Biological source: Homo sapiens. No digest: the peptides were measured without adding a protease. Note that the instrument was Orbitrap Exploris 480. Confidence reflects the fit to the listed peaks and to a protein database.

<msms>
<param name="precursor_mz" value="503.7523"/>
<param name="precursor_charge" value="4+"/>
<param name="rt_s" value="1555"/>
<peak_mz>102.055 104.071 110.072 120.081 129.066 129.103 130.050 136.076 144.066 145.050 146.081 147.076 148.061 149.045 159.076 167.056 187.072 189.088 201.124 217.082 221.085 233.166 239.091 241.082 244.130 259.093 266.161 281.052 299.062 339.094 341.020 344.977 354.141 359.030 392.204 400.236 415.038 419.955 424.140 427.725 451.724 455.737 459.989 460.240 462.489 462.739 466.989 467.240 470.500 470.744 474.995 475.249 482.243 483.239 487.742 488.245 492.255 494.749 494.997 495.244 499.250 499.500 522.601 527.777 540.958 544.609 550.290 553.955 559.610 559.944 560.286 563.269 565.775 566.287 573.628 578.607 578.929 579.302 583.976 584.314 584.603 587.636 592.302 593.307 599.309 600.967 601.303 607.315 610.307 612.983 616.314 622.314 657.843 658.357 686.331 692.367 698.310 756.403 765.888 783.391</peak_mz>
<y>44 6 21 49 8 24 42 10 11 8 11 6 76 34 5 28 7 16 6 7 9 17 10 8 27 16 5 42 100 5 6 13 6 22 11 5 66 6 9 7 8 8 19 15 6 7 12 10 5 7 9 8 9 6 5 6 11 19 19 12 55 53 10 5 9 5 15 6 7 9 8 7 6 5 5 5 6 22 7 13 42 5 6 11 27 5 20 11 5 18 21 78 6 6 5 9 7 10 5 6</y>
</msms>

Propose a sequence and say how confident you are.
DTHKSEIAHRFKDLGEE [0.99]

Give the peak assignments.
102.055 → imm(E)
110.072 → imm(H)
120.081 → imm(F)
130.050 → y1-H2O
148.061 → y1
189.088 → a2
217.082 → b2
259.093 → y2-H2O
354.141 → b3
474.995 → y16(4+)
475.249 → y16(4+) iso1
482.243 → b4
488.245 → y8-H2O(2+)
499.250 → prec-H2O(4+)
499.500 → prec-NH3(4+)
522.601 → b13(3+)
560.286 → b14(3+)
565.775 → y9(2+)
579.302 → b15(3+)
592.302 → y10-H2O(2+)
599.309 → y15(3+)
601.303 → y10(2+)
622.314 → b16(3+)
657.843 → y11(2+)
698.310 → b6
765.888 → y13(2+)
783.391 → b13(2+)